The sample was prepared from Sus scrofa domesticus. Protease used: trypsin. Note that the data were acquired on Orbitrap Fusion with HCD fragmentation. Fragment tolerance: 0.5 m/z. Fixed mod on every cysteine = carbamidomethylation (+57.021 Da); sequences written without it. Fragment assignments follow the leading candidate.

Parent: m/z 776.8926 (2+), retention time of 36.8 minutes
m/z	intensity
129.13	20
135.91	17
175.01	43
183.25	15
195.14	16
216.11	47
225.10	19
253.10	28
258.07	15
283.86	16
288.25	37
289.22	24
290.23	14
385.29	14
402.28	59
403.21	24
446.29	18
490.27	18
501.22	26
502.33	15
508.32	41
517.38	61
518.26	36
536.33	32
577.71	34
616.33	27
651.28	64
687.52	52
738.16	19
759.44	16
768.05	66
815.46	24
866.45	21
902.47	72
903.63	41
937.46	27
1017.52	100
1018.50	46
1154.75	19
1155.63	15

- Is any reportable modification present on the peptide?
  Yes, it carries cyclisation to pyroglutamate on the N-terminus.

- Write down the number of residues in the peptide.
  Number of residues: 15.

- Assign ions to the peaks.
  {"175.01": "y1", "288.25": "y2", "446.29": "y4", "508.32": "a5", "517.38": "y5", "536.33": "b5", "577.71": "y11^2+", "616.33": "y6", "651.28": "b6", "687.52": "y7", "738.16": "b7", "768.05": "p-18^2+", "815.46": "y8", "866.45": "b8", "902.47": "y9", "903.63": "y9 13C", "937.46": "b9", "1017.52": "y10", "1018.50": "y10 13C", "1154.75": "y11", "1155.63": "y11 13C"}

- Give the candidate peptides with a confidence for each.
  1) [Gln->pyro-Glu]-QSISHDSQAVASALR [high]

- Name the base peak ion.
  m/z 1017.52 is y10: the last 10 residues (DSQAVASALR), charge 1+.

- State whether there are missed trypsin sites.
  The peptide contains none.